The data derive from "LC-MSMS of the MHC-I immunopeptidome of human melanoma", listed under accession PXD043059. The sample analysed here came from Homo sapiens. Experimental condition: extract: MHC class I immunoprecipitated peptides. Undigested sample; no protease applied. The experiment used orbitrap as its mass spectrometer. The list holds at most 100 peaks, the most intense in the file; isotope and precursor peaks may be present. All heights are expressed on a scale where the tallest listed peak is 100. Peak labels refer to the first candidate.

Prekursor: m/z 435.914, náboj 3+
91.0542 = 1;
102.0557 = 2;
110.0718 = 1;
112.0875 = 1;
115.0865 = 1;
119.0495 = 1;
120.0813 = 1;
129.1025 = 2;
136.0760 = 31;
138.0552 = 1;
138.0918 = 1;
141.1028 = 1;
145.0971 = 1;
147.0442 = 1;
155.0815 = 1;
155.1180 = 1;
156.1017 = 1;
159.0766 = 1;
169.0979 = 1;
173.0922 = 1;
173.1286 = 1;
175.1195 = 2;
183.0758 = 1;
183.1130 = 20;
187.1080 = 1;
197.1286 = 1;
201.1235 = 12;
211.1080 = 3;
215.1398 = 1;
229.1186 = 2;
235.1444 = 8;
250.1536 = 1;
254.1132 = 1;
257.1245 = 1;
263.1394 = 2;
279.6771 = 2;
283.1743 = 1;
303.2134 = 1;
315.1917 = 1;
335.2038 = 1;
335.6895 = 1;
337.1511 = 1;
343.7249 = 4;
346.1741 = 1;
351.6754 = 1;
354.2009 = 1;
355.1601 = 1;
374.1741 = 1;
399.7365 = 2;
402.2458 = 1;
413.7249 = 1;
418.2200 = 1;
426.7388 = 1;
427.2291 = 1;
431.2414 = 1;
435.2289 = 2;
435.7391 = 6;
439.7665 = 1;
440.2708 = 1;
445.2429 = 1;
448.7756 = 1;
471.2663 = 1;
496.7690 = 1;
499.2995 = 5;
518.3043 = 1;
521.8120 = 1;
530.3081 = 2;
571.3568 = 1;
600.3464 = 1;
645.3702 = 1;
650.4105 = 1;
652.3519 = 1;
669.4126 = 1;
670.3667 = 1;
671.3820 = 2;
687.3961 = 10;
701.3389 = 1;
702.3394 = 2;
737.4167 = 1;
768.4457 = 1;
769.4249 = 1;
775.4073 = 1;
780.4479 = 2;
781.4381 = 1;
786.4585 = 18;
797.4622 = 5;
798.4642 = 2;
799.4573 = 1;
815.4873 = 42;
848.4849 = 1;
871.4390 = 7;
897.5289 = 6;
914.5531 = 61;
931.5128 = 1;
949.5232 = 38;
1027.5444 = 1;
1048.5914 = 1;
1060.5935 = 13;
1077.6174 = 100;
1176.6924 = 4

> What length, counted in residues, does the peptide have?
It has 10 residues.

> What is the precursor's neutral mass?
Subtract 1.00728 from the m/z and multiply the result by 3: 1304.720 Da.

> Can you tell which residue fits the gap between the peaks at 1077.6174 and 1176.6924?
Delta = 99.0750; match: valine (V) (residue mass 99.0684).

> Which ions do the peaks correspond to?
1077.6174 y8+
914.5531 y7+
815.4873 y6+
136.0760 Y immonium
1060.5935 y8-NH3+
201.1235 a2+
235.1444 internal VY-CO
897.5289 y7-NH3+
1176.6924 y9+
343.7249 y5++
211.1080 b2-H2O+
102.0557 a1+
229.1186 b2+
530.3081 y8-H2O++
129.1025 y1-H2O+
399.7365 y6-NH3++
263.1394 internal VY
374.1741 b3-H2O+
448.7756 y7-H2O++
669.4126 y5-NH3+
303.2134 y2+
112.0875 R-NH3 immonium

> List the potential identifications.
1. EVYVENIRRK | high